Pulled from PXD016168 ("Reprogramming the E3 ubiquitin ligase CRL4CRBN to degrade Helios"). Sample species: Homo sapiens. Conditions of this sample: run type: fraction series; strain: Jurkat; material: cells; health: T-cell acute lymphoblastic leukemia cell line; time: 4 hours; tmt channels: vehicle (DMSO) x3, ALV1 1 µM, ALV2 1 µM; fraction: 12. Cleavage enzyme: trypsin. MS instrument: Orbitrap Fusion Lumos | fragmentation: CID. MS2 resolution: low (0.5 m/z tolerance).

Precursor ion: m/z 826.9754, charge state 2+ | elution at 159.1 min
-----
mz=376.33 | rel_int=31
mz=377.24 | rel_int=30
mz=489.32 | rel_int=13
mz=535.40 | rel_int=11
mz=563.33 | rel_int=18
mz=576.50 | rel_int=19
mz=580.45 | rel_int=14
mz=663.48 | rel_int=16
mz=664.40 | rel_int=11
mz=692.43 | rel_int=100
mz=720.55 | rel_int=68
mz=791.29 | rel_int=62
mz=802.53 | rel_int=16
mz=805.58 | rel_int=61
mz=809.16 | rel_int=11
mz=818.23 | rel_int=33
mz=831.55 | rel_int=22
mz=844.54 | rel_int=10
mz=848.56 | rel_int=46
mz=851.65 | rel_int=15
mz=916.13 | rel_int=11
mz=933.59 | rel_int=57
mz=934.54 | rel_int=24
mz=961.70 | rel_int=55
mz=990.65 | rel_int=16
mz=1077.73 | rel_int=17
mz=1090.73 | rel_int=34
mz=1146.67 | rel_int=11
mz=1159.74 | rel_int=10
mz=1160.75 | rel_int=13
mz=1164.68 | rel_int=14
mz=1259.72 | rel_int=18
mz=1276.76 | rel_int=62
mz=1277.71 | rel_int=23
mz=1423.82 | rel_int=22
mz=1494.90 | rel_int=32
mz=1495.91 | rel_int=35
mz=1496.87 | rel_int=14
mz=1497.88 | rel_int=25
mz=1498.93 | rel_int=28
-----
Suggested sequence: [TMT6plex]-FWEIQGSSLK[TMT6plex], high
Monoisotopic mass: 1651.9339 Da; Explained intensity: 66%; Bonds covered: 9 of 9; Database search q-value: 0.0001; Precursor neutral mass: 1651.936 Da
Labelled peaks:
-----
mz=376.33 | rel_int=31 | id=y1
mz=377.24 | rel_int=30 | id=n/a
mz=489.32 | rel_int=13 | id=y2
mz=535.40 | rel_int=11 | id=a2
mz=563.33 | rel_int=18 | id=b2
mz=576.50 | rel_int=19 | id=y3
mz=580.45 | rel_int=14 | id=n/a
mz=663.48 | rel_int=16 | id=y4
mz=664.40 | rel_int=11 | id=n/a
mz=692.43 | rel_int=100 | id=b3
mz=720.55 | rel_int=68 | id=y5
mz=791.29 | rel_int=62 | id=n/a
mz=802.53 | rel_int=16 | id=n/a
mz=805.58 | rel_int=61 | id=b4
mz=809.16 | rel_int=11 | id=n/a
mz=818.23 | rel_int=33 | id=parent-H2O^2+
mz=831.55 | rel_int=22 | id=y6-NH3
mz=844.54 | rel_int=10 | id=n/a
mz=848.56 | rel_int=46 | id=y6
mz=851.65 | rel_int=15 | id=n/a
mz=916.13 | rel_int=11 | id=n/a
mz=933.59 | rel_int=57 | id=b5
mz=934.54 | rel_int=24 | id=b5 13C
mz=961.70 | rel_int=55 | id=y7
mz=990.65 | rel_int=16 | id=b6
mz=1077.73 | rel_int=17 | id=b7
mz=1090.73 | rel_int=34 | id=y8
mz=1146.67 | rel_int=11 | id=b8-H2O
mz=1159.74 | rel_int=10 | id=n/a
mz=1160.75 | rel_int=13 | id=n/a
mz=1164.68 | rel_int=14 | id=b8
mz=1259.72 | rel_int=18 | id=b9-H2O or y9-NH3
mz=1276.76 | rel_int=62 | id=y9
mz=1277.71 | rel_int=23 | id=n/a
mz=1423.82 | rel_int=22 | id=n/a
mz=1494.90 | rel_int=32 | id=n/a
mz=1495.91 | rel_int=35 | id=n/a
mz=1496.87 | rel_int=14 | id=n/a
mz=1497.88 | rel_int=25 | id=n/a
mz=1498.93 | rel_int=28 | id=n/a
-----